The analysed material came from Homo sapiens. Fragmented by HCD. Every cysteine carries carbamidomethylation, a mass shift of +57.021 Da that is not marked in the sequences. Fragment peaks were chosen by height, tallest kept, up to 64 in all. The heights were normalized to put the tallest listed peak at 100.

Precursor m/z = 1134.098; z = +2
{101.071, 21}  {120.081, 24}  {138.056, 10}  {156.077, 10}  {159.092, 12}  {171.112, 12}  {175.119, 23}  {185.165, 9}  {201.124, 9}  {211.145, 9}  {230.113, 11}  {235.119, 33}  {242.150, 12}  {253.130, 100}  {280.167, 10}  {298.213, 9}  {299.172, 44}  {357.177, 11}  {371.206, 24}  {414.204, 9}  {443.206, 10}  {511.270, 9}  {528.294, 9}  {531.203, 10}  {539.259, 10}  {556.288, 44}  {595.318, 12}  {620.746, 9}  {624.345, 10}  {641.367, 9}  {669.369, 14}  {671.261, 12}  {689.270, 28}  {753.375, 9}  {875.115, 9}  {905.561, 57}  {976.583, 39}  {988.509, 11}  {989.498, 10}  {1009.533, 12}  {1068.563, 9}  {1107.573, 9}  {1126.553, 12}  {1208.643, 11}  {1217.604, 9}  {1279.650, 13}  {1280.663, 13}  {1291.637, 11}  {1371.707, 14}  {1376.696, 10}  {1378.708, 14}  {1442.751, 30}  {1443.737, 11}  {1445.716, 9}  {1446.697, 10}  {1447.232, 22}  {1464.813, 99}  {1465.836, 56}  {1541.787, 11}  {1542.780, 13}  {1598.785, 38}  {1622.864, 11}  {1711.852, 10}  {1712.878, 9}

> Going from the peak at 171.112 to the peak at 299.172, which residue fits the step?
Peak-to-peak difference 128.060; matches glutamine (Q), residue mass 128.059.

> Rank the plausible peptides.
LGQWAIGYVTADGNILQTIPH
Reliability: 99%

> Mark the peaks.
253.130,y_2
299.172,b_3
556.288,b_5
235.119,y_2-H2O
371.206,int WAI
101.071,imm Q
1378.708,y_13
669.369,b_6
1542.780,b_15-NH3
1280.663,y_12 isotope
1279.650,y_12
242.150,int AIG
171.112,b_2
159.092,imm W
595.318,y_5
1541.787,y_14
988.509,b_9
443.206,int GQWA
1446.697,b_14
156.077,y_1
539.259,b_5-NH3
1107.573,y_10
528.294,a_5

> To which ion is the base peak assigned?
That peak, m/z 253.130, is y_2: the last 2 residues (PH), charge 1+.

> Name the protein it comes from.
E3 ubiquitin-protein ligase CBL (CBL, P22681), residues 300 to 320.